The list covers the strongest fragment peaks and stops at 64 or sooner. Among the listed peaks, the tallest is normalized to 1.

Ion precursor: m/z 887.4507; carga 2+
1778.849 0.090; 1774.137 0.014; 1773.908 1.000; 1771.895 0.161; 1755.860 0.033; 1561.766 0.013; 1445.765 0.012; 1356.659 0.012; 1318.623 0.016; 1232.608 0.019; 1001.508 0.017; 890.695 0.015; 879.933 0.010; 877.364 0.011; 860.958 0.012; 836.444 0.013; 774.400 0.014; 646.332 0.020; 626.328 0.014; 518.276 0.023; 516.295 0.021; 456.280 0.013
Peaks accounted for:
516.295  y4
1001.508  y8
1318.623  y11
1561.766  y13
456.280  b4
1773.908  p
Call: LVDKSTELNEEPLMR
Estimated confidence: good, 90%
Modifications: none | Theoretical neutral mass: 1772.8978 Da | Bond coverage: 4 of 14 | Protein's organism: Homo sapiens | Precursor neutral mass: 1772.887 Da | Residues the ladder does not order: L1-V2, D3-K4, S5-E7, L8-E11, P12-R15

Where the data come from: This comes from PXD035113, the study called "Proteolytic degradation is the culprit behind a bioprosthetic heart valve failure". The sample derives from Homo sapiens. The digestion used trypsin. Spectra were acquired on maXis.